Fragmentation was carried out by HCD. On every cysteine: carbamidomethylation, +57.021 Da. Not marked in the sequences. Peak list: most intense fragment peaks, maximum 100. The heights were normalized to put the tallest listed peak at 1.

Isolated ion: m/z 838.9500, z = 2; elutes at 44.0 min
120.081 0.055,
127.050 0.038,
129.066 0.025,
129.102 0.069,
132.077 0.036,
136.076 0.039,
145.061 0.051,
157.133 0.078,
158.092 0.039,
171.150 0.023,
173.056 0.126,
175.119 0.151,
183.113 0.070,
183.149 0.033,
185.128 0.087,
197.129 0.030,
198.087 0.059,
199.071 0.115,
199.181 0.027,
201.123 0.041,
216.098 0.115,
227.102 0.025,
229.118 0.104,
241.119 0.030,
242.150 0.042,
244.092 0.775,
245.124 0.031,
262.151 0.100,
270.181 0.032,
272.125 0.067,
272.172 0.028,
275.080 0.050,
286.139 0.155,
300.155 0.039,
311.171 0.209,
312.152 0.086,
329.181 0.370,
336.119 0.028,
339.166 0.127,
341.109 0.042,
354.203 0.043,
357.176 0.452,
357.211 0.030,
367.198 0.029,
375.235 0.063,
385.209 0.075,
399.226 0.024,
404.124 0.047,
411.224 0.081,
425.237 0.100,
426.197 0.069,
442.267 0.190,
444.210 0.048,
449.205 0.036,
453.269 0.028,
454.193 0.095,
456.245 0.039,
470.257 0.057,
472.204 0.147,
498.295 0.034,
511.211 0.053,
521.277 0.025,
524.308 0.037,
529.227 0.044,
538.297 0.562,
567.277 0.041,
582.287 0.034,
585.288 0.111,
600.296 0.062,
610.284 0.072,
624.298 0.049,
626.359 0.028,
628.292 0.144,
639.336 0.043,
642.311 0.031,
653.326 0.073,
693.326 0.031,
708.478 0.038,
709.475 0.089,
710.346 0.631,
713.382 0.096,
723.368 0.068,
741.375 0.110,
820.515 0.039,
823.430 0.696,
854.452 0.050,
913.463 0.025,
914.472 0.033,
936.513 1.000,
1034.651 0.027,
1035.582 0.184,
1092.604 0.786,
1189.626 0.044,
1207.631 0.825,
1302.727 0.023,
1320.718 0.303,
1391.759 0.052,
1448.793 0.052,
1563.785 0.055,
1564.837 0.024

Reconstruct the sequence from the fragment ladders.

Since the precursor at m/z 838.9500 has charge 2+, its neutral mass is 1675.885 Da.

y series, read from the C-terminus, starting from water plus a proton (19.018):
y1 175.119: +156.101 = R
y2 262.151: +87.032 = S
y3 375.235: +113.084 = L/I
y4 538.297: +163.062 = Y
y5 653.326: +115.029 = D
y6 710.346: +57.020 = G
y7 823.430: +113.084 = L/I
y8 936.513: +113.083 = L/I
y9 1035.582: +99.069 = V
y10 1092.604: +57.022 = G
y11 1207.631: +115.027 = D
y12 1320.718: +113.087 = L/I
y13 1391.759: +71.041 = A
MH+ - last y ion: 285.13 = a gap (could be E + R, or V + W, in either order)

Stepping through the b ions from the N-terminus, beginning from a proton (1.007):
b2 229.118: +228.111 = a gap (could be D + L/I, or E + V, or M + P, in either order)
b3 286.139: +57.021 = G
b4 357.176: +71.037 = A
b5 470.257: +113.081 = L/I
b6 585.288: +115.031 = D
b7 642.311: +57.023 = G
b8 741.375: +99.064 = V
b9 854.452: +113.077 = L/I

Partial sequence: {228.111}GALDGVLLGDYLSR. Mass does not tell L from I, so L stands for either.

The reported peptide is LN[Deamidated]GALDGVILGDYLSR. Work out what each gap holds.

- LN[Deamidated]: calculated 228.111, observed 228.111
Peptide mass: 1675.878 Da (calculated).

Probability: 99%
Assignments: 175.119 is y1 | 262.151 is y2 | 375.235 is y3 | 538.297 is y4 | 653.326 is y5 | 710.346 is y6 | 823.430 is y7 | 936.513 is y8 | 1035.582 is y9 | 1092.604 is y10 | 1207.631 is y11 | 1320.718 is y12 | 1391.759 is y13 | 229.118 is b2 | 286.139 is b3 | 357.176 is b4 | 470.257 is b5 | 585.288 is b6 | 642.311 is b7 | 741.375 is b8 | 854.452 is b9 | 158.092 is y1-NH3 | 245.124 is y2-NH3 | 693.326 is y6-NH3 | 1189.626 is y11-H2O | 339.166 is b4-H2O | 567.277 is b6-H2O | 624.298 is b7-H2O | 723.368 is b8-H2O | 201.123 is a2 | 329.181 is a4 | 442.267 is a5 | 713.382 is a8 | 129.066 is int GA | 145.061 is int N[Deamidated]G-CO | 157.133 is int AL-CO | 173.056 is int N[Deamidated]G | 185.128 is int AL | 242.150 is int GAL | 244.092 is int N[Deamidated]GA | 270.181 is int GVI | 272.125 is int DGV | 300.155 is int ALD | 336.119 is int GDY | 385.209 is int LDGV | 399.226 is int ILGD | 449.205 is int LGDY | 136.076 is immonium Y